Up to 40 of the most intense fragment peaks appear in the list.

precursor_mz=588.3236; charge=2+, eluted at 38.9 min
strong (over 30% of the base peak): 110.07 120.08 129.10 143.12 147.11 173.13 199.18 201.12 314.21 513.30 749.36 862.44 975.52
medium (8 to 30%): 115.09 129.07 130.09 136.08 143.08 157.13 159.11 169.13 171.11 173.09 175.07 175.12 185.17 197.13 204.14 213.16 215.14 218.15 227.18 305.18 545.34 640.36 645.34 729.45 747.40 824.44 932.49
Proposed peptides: {"SLLIGC(cam)QVTGK": 0.99}
Modifications: carbamidomethylation on C6
Chemical formula: C50H90N14O16S
Theoretical neutral mass: 1174.6380 Da
Mass error: -4.5 ppm
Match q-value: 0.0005
Precursor neutral mass: 1174.633 Da
Residues the ladder does not order: S1-L2, G5-V8
Peak annotations: 129.10 = y1-H2O; 130.09 = y1-NH3; 143.12 = internal-IG-CO; 147.11 = y1; 171.11 = internal-IG; 173.13 = a2; 199.18 = internal-LL-CO; 201.12 = b2; 204.14 = y2; 227.18 = internal-LL; 305.18 = y3; 314.21 = b3; 749.36 = y7; 862.44 = y8

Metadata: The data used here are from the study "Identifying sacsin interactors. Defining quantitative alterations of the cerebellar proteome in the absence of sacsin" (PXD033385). Species listed for the study: Homo sapiens and Mus musculus. Recorded for this sample: strain: C57BL/6; material: cerebellum; genotype: Sacs knockout; extract: whole tissue lysate (8 M urea); method: Orbitrap Exploris 480. The protease here was trypsin. Fragmentation by HCD.